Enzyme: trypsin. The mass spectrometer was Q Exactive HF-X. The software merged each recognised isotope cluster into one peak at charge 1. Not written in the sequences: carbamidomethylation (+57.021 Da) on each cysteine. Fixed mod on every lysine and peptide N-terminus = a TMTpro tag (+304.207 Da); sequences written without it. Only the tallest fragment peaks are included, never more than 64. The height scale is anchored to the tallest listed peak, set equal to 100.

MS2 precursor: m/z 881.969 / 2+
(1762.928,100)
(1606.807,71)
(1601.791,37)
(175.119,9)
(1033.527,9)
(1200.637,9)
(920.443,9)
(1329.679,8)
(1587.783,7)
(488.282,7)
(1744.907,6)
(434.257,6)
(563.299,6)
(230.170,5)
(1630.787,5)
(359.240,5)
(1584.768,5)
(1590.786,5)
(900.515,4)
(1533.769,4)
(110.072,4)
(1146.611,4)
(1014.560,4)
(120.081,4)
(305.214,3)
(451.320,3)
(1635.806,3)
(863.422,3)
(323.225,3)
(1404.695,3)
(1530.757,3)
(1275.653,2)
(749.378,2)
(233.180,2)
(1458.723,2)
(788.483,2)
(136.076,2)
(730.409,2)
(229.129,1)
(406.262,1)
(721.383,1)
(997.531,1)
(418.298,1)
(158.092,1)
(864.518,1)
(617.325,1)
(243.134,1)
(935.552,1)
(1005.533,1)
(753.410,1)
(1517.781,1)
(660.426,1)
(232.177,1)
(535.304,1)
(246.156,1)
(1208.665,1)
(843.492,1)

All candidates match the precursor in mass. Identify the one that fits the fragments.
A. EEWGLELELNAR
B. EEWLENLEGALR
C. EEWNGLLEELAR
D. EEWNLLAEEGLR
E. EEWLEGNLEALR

EEWNGLLEELAR, choice C.

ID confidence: 99%
Peak annotations: 1762.928 (precursor) | 175.119 (y1) | 1033.527 (b6) | 1200.637 (y10) | 920.443 (b5) | 1329.679 (y11) | 488.282 (y4) | 434.257 (b1) | 563.299 (b2) | 359.240 (y3) | 900.515 (y8) | 1146.611 (b7) | 1014.560 (y9) | 305.214 (intact tag) | 863.422 (b4) | 1404.695 (b9) | 1275.653 (b8) | 749.378 (b3) | 730.409 (y6) | 229.129 (y2-NH3) | 406.262 (a1) | 721.383 (a3) | 997.531 (y9-NH3) | 158.092 (y1-NH3) | 617.325 (y5) | 1005.533 (a6) | 1517.781 (b10) | 535.304 (a2) | 246.156 (y2) | 843.492 (y7)